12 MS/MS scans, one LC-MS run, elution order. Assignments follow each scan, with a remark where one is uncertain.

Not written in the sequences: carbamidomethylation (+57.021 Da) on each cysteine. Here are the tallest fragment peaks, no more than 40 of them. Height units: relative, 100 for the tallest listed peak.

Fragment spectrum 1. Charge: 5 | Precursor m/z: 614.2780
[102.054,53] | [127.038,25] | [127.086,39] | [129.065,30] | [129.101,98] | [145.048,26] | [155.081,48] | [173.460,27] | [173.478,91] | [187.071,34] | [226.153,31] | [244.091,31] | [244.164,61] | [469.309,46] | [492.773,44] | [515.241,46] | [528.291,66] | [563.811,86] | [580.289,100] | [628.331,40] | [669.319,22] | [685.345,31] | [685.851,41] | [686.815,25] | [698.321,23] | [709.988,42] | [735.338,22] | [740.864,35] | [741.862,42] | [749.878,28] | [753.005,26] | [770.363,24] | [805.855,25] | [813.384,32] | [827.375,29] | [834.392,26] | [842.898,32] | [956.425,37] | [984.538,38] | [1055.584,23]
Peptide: none found

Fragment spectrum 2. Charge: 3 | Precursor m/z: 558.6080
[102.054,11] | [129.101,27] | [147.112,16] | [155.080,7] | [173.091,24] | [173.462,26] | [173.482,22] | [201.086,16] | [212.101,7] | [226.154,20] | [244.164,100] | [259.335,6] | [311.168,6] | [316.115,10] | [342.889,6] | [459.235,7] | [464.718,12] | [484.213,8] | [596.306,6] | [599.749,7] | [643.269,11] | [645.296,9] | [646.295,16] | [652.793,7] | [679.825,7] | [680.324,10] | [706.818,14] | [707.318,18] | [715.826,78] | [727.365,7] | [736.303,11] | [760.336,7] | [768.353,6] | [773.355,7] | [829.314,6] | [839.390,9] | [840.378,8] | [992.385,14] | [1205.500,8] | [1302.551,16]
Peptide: KPNVYSEEPDRDPK
Confidence: leaning, 65%
Not ruled out: something unlisted, doubtful, 35%
Peak identities: [(147.112, "y1"), (244.164, "y2"), (727.365, "y6"), (773.355, "y13^2+"), (226.154, "b2"), (715.826, "b12^2+"), (129.101, "y1-H2O"), (839.390, "y7-NH3"), (706.818, "b12-H2O^2+"), (707.318, "b12-NH3^2+"), (212.101, "int. PN"), (311.168, "int. PNV"), (484.213, "int. PDRD"), (102.054, "immonium E")]

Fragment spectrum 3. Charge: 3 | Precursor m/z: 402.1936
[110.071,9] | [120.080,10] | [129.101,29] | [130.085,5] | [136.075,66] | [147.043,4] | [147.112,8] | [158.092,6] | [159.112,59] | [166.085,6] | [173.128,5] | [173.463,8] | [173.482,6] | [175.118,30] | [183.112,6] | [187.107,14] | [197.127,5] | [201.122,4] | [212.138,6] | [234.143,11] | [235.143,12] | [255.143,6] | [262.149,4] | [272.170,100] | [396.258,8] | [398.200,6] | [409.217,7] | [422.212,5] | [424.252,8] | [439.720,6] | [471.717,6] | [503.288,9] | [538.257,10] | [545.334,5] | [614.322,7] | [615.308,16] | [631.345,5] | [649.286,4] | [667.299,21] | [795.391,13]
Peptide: YVM(+15.99)KEEFSR
Confidence: confident, 99%
Peak identities: [(175.118, "y1"), (262.149, "y2"), (409.217, "y3"), (538.257, "y4"), (795.391, "y6"), (398.200, "y6^2+"), (471.717, "y7^2+"), (667.299, "b5"), (158.092, "y1-NH3"), (649.286, "y5-H2O"), (439.720, "y7-CH4SO^2+"), (235.143, "a2"), (120.080, "immonium F"), (136.075, "immonium Y")]

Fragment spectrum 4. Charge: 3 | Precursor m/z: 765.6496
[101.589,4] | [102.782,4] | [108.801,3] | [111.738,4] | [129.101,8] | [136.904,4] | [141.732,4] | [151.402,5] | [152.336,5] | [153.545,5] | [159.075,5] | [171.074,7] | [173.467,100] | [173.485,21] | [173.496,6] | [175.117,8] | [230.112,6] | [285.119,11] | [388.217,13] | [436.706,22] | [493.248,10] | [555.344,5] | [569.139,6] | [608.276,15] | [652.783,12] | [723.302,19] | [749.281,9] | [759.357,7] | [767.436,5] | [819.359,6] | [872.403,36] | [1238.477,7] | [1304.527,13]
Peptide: no peptide assigned

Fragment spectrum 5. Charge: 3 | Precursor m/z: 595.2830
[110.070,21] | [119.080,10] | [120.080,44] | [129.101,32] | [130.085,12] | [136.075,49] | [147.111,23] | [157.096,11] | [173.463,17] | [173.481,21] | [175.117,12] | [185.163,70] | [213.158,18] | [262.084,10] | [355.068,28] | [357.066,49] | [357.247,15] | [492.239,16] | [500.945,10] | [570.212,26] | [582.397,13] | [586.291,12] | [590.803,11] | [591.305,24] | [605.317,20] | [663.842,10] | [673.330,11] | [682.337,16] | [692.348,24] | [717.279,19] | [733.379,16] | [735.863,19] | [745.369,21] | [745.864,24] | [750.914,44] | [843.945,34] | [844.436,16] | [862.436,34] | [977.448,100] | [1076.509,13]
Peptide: DGTFHTEYNRPATFK
Confidence: tentative, 60%
Not ruled out: something unlisted, tentative, 40%
Peak identities: [(147.111, "y1"), (682.337, "y11^2+"), (129.101, "y1-H2O"), (130.085, "y1-NH3"), (673.330, "y11-H2O^2+"), (110.070, "immonium H"), (120.080, "immonium F"), (136.075, "immonium Y")]

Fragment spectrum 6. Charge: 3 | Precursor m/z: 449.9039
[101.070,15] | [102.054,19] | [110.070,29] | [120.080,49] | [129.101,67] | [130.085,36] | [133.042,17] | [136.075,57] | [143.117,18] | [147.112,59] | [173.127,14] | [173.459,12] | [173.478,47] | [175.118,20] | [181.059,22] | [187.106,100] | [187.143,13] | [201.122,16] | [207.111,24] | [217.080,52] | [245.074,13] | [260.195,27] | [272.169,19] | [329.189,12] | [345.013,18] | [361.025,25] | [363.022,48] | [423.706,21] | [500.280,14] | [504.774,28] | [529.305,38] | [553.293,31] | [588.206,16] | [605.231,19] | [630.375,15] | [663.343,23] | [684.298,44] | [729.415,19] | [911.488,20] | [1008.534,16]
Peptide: CSNKDIEQIIK
Confidence: fairly confident, 90%
Peak identities: [(147.112, "y1"), (260.195, "y2"), (187.143, "y3^2+"), (630.375, "y5"), (605.231, "b5"), (129.101, "y1-H2O"), (130.085, "y1-NH3"), (588.206, "b5-NH3"), (133.042, "a1"), (101.070, "immonium Q"), (102.054, "immonium E")]

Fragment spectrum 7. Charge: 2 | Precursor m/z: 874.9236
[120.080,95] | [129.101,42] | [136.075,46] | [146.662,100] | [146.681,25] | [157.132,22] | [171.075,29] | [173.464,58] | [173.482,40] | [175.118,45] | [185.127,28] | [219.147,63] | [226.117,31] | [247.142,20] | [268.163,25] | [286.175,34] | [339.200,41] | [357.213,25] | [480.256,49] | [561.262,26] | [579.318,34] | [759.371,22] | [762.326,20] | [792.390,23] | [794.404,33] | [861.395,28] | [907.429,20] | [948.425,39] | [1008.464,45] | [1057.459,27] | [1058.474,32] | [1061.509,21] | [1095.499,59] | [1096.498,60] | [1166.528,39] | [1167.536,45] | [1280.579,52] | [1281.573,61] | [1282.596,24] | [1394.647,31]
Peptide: unidentified

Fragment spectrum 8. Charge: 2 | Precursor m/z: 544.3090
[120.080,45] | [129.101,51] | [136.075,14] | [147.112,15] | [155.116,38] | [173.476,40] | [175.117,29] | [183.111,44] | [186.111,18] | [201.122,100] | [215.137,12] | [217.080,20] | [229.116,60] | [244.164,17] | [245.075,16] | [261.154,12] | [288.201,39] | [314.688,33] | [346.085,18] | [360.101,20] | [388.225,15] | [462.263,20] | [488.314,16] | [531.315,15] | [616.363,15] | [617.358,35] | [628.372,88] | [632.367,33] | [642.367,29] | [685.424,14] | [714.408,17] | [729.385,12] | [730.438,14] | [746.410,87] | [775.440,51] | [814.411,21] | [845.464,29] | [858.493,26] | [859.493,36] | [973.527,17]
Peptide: DLINGLTSVR
Confidence: fairly confident, 90%
Peak identities: [(175.117, "y1"), (462.263, "y4"), (632.367, "y6"), (746.410, "y7"), (859.493, "y8"), (229.116, "b2"), (729.385, "y7-NH3"), (201.122, "a2")]

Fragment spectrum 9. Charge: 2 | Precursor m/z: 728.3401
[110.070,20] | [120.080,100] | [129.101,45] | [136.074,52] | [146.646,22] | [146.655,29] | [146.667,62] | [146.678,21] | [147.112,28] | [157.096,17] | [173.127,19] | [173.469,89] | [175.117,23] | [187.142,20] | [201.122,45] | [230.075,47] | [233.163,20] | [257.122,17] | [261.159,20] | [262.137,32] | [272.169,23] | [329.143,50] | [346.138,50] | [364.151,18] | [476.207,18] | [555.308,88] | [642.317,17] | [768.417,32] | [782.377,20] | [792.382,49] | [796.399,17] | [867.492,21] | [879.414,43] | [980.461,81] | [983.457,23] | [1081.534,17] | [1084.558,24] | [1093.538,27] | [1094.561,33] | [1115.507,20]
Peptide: none found

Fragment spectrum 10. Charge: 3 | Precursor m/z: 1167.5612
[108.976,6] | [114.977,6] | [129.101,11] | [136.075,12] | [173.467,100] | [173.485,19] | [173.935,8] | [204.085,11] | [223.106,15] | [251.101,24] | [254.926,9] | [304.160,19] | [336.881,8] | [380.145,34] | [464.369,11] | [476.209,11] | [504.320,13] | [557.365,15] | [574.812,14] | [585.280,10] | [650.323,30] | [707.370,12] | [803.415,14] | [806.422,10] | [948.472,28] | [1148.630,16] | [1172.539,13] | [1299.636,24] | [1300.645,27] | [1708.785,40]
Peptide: none found

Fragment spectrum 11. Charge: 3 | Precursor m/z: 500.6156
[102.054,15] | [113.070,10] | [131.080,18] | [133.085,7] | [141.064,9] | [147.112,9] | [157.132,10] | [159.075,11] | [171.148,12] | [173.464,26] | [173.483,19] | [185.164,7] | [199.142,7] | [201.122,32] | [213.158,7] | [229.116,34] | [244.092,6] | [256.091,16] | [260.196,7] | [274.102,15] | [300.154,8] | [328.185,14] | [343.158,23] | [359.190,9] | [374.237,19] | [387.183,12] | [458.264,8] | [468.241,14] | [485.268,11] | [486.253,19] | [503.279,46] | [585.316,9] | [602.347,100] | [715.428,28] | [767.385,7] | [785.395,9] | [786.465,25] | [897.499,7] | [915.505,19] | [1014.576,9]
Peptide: GTDLVVEAIVENLK
Confidence: confident, 99%
Peak identities: [(147.112, "y1"), (260.196, "y2"), (374.237, "y3"), (503.279, "y4"), (602.347, "y5"), (715.428, "y6"), (786.465, "y7"), (915.505, "y8"), (1014.576, "y9"), (159.075, "b2"), (274.102, "b3"), (387.183, "b4"), (486.253, "b5"), (585.316, "b6"), (785.395, "b8"), (485.268, "y4-H2O"), (897.499, "y8-H2O"), (141.064, "b2-H2O"), (256.091, "b3-H2O"), (468.241, "b5-H2O"), (767.385, "b8-H2O"), (131.080, "a2"), (359.190, "a4"), (171.148, "int. VV-CO"), (185.164, "int. LV-CO"), (199.142, "int. VV"), (201.122, "int. DL-CO"), (213.158, "int. LV"), (229.116, "int. DL"), (244.092, "int. EN"), (300.154, "int. VEA"), (328.185, "int. DLV"), (343.158, "int. VEN"), (102.054, "immonium E")]

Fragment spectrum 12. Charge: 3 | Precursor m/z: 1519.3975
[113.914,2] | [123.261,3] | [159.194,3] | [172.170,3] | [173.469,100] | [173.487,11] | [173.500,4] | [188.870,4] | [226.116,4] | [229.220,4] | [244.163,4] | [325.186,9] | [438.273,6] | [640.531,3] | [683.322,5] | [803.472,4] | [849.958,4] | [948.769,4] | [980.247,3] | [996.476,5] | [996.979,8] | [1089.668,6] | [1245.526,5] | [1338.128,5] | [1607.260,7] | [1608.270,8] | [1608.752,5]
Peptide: unassigned

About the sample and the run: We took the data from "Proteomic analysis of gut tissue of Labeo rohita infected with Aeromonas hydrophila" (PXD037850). Taxon: Labeo rohita. The sample: material: intestine tissue; treatment: vehicle (PBS injection); time: 48 hours post infection. The peptides come from proteins digested with trypsin. MS/MS on Orbitrap Fusion, fragmentation by HCD.